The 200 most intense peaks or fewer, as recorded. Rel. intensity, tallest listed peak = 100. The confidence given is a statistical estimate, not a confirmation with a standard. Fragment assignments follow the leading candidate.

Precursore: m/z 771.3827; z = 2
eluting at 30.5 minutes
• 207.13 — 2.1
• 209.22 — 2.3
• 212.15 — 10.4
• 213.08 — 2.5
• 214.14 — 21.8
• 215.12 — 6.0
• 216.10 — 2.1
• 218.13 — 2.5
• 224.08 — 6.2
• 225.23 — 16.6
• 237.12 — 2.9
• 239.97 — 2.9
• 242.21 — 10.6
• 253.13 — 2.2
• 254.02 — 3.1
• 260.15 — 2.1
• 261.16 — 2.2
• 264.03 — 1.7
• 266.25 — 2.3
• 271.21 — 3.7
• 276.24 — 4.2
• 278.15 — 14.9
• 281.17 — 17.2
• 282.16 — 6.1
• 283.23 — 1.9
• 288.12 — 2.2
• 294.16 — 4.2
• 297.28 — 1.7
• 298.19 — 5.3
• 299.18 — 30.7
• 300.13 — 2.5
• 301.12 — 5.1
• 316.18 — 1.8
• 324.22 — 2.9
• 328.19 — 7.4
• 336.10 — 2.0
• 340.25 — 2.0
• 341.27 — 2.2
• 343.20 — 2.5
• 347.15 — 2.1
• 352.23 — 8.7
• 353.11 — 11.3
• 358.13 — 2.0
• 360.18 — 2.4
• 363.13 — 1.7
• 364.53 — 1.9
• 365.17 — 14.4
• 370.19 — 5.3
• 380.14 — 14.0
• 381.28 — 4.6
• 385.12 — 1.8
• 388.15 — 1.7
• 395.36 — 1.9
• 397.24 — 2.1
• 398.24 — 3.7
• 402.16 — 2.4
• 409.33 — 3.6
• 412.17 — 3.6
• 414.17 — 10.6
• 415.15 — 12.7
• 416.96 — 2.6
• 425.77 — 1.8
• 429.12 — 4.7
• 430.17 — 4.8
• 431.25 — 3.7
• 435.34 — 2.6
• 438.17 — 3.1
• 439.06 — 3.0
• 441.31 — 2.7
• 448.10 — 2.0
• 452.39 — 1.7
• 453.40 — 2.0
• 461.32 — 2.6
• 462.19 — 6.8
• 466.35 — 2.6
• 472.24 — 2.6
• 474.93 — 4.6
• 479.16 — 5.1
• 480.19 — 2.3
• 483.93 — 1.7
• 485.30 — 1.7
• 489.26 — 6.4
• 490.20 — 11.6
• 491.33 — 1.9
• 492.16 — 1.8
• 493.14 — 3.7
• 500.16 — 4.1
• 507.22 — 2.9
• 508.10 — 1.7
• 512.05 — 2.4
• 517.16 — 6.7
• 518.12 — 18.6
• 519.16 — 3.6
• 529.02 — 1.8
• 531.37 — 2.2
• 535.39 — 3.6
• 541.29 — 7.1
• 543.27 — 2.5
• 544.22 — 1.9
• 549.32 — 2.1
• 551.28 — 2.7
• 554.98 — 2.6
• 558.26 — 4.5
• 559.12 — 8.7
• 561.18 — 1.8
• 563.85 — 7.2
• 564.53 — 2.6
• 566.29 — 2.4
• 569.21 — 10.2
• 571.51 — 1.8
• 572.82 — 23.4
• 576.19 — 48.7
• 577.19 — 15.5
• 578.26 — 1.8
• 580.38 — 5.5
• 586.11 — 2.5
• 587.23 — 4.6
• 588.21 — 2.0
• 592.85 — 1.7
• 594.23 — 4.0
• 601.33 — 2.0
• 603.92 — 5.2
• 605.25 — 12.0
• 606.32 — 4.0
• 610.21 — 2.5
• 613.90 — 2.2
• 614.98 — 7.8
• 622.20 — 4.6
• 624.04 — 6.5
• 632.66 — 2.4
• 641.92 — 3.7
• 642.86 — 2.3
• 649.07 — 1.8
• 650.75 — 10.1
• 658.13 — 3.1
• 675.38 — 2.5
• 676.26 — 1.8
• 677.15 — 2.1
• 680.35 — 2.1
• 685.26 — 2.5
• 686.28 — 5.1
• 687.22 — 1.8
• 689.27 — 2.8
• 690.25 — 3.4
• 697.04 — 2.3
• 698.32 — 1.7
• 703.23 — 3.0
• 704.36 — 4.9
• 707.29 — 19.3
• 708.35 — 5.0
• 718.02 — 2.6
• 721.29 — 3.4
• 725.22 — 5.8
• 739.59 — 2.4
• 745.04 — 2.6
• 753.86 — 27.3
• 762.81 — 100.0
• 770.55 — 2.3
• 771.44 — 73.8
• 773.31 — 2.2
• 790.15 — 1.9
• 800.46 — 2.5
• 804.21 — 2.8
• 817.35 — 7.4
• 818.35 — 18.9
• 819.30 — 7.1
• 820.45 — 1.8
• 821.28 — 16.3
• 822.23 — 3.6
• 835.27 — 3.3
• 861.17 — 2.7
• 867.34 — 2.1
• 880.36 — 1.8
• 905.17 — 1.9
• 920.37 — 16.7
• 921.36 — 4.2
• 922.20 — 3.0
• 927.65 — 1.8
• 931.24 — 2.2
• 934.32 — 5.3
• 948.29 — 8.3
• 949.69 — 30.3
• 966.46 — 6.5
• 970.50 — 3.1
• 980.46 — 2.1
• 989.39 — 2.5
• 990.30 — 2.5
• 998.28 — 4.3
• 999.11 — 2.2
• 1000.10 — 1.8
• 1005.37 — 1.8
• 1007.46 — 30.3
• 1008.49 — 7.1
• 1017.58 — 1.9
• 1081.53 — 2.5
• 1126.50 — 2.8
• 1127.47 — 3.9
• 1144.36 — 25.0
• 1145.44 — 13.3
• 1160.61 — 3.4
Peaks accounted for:
a2 214.14
b2-H2O 224.08
b2-NH3 225.23
b2 242.21
y2-H2O 260.15
y2 278.15
b3-H2O 281.17
b3 299.18
y3 365.17
a4 370.19
b4-H2O 380.14
b4 398.24
y4-NH3 462.19
y4 479.16
b5-NH3 518.12
b5-NH3 iso1 519.16
y5-H2O 558.26
y10²⁺ 572.82
y5 576.19
y5 iso1 577.19
b6-NH3 605.25
b6-NH3 iso1 606.32
y12²⁺ 650.75
b7-NH3 704.36
y6 707.29
y6 iso1 708.35
b7 721.29
p-H2O²⁺ 762.81
b8-NH3 818.35
b8-NH3 iso1 819.30
y7 821.28
y7 iso1 822.23
y8 920.37
y8 iso1 921.36
b9 966.46
y9-H2O 989.39
y9 1007.46
y9 iso1 1008.49
y10-H2O 1126.50
y10 1144.36
y10 iso1 1145.44
Matches:
1. QIGVHSVNMPNSMK, probability 99%
Mods: none; Chemical formula: C64H108N20O20S2; Theoretical neutral mass: 1540.7490 Da; Precursor mass error: +1.2 ppm; Backbone bonds with an ion: 11 of 13; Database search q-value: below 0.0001; Source protein: Sporulation-specific transcriptional regulator GerR (gerR, O34549); Protein's organism: Bacillus subtilis; Measured neutral mass: 1540.751 Da

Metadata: Sample species: Bacillus subtilis subsp. subtilis NCIB 3610 = ATCC 6051 = DSM 10. Sample conditions: strain: NCIB 3610; material: pellicle biofilm cells; time: 32 h. Digestion protease: trypsin. Fragmented by HCD. Expect fragment mass errors of up to 0.5 m/z.